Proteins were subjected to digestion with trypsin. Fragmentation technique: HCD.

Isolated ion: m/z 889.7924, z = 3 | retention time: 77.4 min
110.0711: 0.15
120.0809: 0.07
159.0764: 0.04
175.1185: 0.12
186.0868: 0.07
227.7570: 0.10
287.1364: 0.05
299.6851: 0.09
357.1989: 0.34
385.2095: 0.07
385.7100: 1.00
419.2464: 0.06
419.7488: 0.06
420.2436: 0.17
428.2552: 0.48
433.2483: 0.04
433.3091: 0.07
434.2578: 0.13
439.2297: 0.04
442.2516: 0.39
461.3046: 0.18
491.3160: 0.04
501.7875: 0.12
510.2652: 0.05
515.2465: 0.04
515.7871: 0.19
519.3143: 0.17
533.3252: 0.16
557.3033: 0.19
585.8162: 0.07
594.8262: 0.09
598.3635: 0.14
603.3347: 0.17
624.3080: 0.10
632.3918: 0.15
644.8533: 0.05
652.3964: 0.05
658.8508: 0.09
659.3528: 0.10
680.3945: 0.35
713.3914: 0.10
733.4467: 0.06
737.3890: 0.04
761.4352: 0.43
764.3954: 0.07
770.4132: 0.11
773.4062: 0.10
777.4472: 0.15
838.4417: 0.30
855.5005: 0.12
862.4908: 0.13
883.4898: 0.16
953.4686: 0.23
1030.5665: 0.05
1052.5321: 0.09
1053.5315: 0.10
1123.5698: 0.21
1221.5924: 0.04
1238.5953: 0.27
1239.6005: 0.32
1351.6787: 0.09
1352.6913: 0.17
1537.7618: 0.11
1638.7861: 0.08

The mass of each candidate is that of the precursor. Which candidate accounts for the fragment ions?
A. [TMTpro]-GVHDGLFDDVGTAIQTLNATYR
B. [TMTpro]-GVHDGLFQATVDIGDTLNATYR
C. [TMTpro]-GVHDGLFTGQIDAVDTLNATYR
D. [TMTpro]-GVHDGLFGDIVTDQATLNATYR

C, i.e. [TMTpro]-GVHDGLFTGQIDAVDTLNATYR. The matched b and y ions number 17 for A, 20 for B, 24 for C and 18 for D.

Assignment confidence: firm, 99%
Fragment assignments: b5++ at 385.71; b6++ at 442.25; b4++ at 357.20; y11 isotope at 1239.60; y7 at 838.44; y11 at 1238.60; y8 at 953.47; y10 at 1123.57; b7++ at 515.79; b8-H2O++ at 557.30; b2 at 461.30; b6 at 883.49; Imm-H at 110.07; b3 at 598.36; a6 at 855.50; y1 at 175.12; b5 at 770.41; y9 isotope at 1053.53; b10++ isotope at 659.35; y5 at 624.31; b4 at 713.39; b9++ at 594.83; y9 at 1052.53; b3++ at 299.69; b10++ at 658.85; y12 at 1351.68; b9-H2O++ at 585.82; Imm-F at 120.08; a2 at 433.31; b12-NH3++ at 764.40; int(GQ) at 186.09; int(TGQ) at 287.14; b7 at 1030.57; y4 at 510.27; b6-H2O++ at 433.25; y3 at 439.23; y6 at 737.39; int(TG) at 159.08